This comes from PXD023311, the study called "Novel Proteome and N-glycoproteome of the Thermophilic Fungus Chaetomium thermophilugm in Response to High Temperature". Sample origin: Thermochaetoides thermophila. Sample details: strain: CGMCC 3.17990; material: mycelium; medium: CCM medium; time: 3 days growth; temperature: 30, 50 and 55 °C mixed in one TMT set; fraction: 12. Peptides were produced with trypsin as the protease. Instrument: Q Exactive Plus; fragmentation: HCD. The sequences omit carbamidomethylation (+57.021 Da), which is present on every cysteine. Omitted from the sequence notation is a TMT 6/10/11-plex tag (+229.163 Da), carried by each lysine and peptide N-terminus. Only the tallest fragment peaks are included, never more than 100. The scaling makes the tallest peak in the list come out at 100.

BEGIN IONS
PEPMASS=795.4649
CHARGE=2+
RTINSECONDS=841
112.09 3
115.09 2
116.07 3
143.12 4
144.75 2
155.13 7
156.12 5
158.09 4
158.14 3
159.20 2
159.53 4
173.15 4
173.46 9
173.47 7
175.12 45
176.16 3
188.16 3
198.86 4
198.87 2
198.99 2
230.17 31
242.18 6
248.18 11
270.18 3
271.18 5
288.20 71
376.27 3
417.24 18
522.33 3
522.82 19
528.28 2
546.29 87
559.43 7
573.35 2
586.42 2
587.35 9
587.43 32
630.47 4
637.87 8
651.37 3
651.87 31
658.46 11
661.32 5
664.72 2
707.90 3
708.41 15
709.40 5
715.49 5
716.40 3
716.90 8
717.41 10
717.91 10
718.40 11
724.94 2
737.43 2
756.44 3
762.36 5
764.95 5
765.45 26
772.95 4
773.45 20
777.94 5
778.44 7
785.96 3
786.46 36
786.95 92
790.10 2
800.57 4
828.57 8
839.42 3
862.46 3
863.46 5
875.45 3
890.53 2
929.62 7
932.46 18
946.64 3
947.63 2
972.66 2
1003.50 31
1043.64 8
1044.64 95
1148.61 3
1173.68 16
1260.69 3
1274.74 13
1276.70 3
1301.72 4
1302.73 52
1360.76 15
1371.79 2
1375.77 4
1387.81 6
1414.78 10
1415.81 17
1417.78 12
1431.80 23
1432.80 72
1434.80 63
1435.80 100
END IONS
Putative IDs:
* KAGLTDEELR (very strong)
Modifications: only the fixed ones
Molecular formula: C63[13C]8H122N16[15N]2O22
Error: -2.4 ppm
Intensity explained: 58%
Bond coverage: 9 of 9
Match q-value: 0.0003
Source protein: arginine--tRNA ligase (CTHT_0039930, G0S8Q1)
Position in protein: 535-544
Species: Chaetomium thermophilum
Stretches of unproven order: none
Peak identities: 175.12 y1, 288.20 y2, 417.24 y3, 546.29 y4, 661.32 y5, 762.36 y6, 875.45 y7, 932.46 y8, 1003.50 y9, 587.43 b1, 658.46 b2, 715.49 b3, 828.57 b4, 929.62 b5, 1044.64 b6, 522.82 b6++, 1173.68 b7, 587.35 b7++, 1302.73 b8, 651.87 b8++, 1415.81 b9, 708.41 b9++, 158.09 y1-NH3, 271.18 y2-NH3, 528.28 y4-H2O, 559.43 a1, 630.47 a2, 800.57 a4, 1274.74 a8, 1387.81 a9, 786.46 precursor-H2O++, 786.95 precursor-NH3++, 112.09 R-NH3 immonium, 230.17 intact tag